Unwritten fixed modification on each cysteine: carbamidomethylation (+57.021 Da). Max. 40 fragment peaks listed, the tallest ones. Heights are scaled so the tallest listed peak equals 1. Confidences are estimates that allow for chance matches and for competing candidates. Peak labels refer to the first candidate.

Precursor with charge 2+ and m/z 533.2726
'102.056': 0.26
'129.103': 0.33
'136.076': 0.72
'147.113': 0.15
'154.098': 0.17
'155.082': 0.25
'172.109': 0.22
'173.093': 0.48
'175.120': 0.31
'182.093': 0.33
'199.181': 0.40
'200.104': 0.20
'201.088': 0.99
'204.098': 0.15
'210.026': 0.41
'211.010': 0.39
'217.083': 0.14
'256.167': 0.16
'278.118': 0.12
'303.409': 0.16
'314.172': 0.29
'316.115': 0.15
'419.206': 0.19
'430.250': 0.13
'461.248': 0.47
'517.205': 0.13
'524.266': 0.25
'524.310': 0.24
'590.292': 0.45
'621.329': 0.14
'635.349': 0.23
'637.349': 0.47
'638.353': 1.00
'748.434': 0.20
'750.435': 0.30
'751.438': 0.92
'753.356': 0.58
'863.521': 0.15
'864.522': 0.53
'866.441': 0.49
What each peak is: y1+ = 175.120; y4+ = 461.248; y5+ = 590.292; y6+ = 753.356; y7+ = 866.441; b2+ = 200.104; b2-H2O+ = 182.093; a2+ = 172.109; precursor-H2O++ = 524.266; Imm-E = 102.056; Imm-Y = 136.076
Rank 1: QALYEGTQR [0.99]
Elemental formula: C45H72N14O16
Error: +5.2 ppm
Intensity explained: 31%
Bond coverage: 5 of 8
Organism: Drosophila melanogaster
Neutral mass: 1064.531 Da
Stretches of unproven order: Q1-A2, G6-Q8

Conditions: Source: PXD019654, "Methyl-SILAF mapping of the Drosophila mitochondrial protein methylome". Taxonomy: Drosophila melanogaster. The proteins had been digested by trypsin. The data were collected using HCD fragmentation.